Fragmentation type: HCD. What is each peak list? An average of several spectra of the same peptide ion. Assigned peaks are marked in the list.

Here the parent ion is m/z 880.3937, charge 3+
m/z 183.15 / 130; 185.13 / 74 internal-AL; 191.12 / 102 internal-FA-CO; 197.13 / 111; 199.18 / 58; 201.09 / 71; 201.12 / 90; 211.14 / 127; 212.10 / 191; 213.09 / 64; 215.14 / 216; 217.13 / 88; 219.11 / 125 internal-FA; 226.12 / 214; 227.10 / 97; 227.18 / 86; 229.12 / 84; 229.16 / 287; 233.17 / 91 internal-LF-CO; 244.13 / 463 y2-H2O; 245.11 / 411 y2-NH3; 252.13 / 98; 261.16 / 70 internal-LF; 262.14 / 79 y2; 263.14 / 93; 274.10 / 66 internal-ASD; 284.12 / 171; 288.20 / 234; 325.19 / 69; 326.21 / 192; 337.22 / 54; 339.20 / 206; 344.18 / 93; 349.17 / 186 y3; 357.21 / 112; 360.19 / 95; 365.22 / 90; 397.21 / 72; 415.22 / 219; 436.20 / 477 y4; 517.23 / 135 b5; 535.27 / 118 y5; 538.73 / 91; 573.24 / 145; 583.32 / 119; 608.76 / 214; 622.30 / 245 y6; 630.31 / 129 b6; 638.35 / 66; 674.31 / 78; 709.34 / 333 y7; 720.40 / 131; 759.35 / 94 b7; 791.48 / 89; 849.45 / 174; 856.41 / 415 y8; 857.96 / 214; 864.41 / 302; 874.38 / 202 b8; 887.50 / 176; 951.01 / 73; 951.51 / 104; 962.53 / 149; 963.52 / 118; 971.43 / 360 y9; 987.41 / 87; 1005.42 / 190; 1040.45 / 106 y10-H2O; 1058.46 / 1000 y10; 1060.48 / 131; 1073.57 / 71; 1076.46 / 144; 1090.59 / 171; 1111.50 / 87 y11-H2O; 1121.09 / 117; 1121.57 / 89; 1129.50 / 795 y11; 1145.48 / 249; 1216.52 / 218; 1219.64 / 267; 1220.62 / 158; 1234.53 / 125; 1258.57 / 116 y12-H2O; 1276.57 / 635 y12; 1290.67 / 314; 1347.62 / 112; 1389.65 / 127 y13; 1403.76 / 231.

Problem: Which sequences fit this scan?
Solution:
1) ASTQELEDM[Oxidation]ASALFASDFSSVSSDK | 99%

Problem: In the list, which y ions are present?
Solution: y2, y3, y4, y5, y6, y7, y8, y9, y10, y11, y12 and y13.